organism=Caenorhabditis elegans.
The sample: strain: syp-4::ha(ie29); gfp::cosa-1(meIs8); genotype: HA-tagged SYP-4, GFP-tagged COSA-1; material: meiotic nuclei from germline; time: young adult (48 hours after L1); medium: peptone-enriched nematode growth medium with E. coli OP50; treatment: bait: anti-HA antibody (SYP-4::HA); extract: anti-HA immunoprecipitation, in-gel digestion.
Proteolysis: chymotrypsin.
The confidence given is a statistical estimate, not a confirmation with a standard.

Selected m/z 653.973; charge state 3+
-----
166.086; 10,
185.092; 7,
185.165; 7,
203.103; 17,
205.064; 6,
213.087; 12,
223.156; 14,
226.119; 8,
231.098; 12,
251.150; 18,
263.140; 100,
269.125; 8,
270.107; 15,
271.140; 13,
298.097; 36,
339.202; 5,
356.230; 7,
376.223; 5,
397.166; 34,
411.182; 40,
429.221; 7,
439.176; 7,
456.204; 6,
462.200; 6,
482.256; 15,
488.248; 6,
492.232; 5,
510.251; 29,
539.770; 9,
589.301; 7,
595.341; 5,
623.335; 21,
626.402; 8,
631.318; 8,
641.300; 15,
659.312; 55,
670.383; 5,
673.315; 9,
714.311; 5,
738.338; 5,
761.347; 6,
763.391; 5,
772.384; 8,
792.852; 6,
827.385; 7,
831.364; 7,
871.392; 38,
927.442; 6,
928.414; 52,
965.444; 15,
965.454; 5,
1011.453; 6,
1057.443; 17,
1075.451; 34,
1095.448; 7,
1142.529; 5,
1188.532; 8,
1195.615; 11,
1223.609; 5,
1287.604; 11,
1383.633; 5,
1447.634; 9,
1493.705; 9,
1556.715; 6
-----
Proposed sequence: TETRGNPDGM(+15.99)LVC(+57.02)HLPF
Reliability: 0.99
PTMs: oxidation on M10 and carbamidomethylation on C13 | Chemical formula: C83H130N24O27S2 | Calculated mass: 1958.8979 Da | Intensity explained: 73% | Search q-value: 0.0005 | Taxon: Caenorhabditis elegans
What each peak is: 166.086 y1; 203.103 a2; 205.064 int(GM(+15.99)); 213.087 b2-H2O; 223.156 int(HL-CO); 231.098 b2; 251.150 int(HL); 263.140 y2; 269.125 int(GNP); 270.107 int(PDG); 298.097 int(C(+57.02)H); 376.223 y3; 397.166 int(VC(+57.02)H); 411.182 int(C(+57.02)HL); 429.221 int(TRGN); 488.248 b4; 510.251 int(LVC(+57.02)H); 631.318 a6; 641.300 b6-H2O; 659.312 b6; 673.315 y5; 772.384 y6; 792.852 b14(2+); 871.392 b8; 928.414 b9; 1011.453 b10-CH4SO; 1057.443 b10-H2O; 1075.451 b10; 1188.532 b11; 1223.609 b12-CH4SO; 1287.604 b12; 1383.633 b13-CH4SO; 1447.634 b13